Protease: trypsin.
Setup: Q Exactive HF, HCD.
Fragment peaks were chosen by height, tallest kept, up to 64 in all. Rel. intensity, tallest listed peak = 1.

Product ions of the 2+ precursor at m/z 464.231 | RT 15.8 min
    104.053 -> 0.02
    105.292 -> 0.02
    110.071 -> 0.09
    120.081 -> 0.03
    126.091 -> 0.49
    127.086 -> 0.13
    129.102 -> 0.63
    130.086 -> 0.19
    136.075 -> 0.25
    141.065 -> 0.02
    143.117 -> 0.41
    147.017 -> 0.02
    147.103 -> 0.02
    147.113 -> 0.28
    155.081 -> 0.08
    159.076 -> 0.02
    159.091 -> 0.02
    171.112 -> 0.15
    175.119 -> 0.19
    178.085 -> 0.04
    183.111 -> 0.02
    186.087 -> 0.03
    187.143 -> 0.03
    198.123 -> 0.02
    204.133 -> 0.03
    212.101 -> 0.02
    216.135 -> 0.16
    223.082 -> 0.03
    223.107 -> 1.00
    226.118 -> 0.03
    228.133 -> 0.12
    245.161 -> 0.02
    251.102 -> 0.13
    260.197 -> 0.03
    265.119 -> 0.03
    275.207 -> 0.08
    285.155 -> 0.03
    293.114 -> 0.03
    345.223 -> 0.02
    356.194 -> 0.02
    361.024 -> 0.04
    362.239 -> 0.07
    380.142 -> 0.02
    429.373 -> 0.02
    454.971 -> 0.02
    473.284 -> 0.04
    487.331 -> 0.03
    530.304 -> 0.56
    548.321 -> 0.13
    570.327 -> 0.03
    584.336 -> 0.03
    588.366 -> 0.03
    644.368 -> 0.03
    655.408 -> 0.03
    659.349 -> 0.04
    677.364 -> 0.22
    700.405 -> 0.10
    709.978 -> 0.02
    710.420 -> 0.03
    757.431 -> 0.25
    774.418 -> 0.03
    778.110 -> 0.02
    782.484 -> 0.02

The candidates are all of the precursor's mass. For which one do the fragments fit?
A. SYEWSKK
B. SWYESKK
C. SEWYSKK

Choice A (SYEWSKK). Looking at matched b and y ions, we get 7 for A, 3 for B and 4 for C.

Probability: 98%
Fragment ions: 129.102 -> y1-H2O; 130.086 -> y1-NH3; 136.075 -> imm(Y); 147.113 -> y1; 159.091 -> imm(W); 198.123 -> internal SK-H2O; 216.135 -> internal SK; 223.107 -> a2; 251.102 -> b2; 265.119 -> internal YE-CO; 275.207 -> y2; 293.114 -> internal YE; 362.239 -> y3; 380.142 -> b3; 530.304 -> y4-H2O; 548.321 -> y4; 659.349 -> y5-H2O; 677.364 -> y5